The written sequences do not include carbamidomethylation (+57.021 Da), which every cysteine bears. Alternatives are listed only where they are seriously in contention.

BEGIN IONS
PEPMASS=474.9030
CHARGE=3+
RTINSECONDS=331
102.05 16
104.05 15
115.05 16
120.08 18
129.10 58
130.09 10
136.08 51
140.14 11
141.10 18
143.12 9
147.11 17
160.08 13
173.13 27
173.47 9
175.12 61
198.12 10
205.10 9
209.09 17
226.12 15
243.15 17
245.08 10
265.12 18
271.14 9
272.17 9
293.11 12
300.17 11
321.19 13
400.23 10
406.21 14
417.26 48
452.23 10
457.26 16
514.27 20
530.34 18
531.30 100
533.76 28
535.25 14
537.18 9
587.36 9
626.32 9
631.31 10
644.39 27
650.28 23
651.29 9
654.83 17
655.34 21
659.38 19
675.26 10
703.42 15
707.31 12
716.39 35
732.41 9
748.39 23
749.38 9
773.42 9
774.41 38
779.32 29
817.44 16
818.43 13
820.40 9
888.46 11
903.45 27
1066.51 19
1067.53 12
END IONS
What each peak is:
- 175.12: y1 +R
- 417.26: y2 +K[+114.0429]
- 531.30: y3 +N
- 644.39: y4 +I
- 773.42: y5 +E
- 888.46: y6 +D
- 654.83: y9^2 +KYE
- 243.15: b2 +NK
- 406.21: b3 +Y
- 535.25: b4 +E
- 650.28: b5 +D
- 779.32: b6 +E
- 400.23: y2-NH3
- 514.27: y3-NH3
- 226.12: b2-NH3
- 537.18: int(YEDE)
- 102.05: Imm-E
- 136.08: Imm-Y
- 655.34: y9^2 M+1
Proposed peptide: NKYEDEINK[+114.0429]R
Estimated confidence: near certain
Modified residues: a diglycine remnant of ubiquitin on K9
Precursor error: -1.9 ppm
Matched intensity: 42%
Bonds covered: 9 of 9
Neutral mass: 1421.687 Da

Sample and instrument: Sample source (organism): Mus musculus. Recorded for this sample: material: liver tissue; health: hepatocellular carcinoma. The protease here was trypsin. Instrument: Orbitrap Fusion, HCD.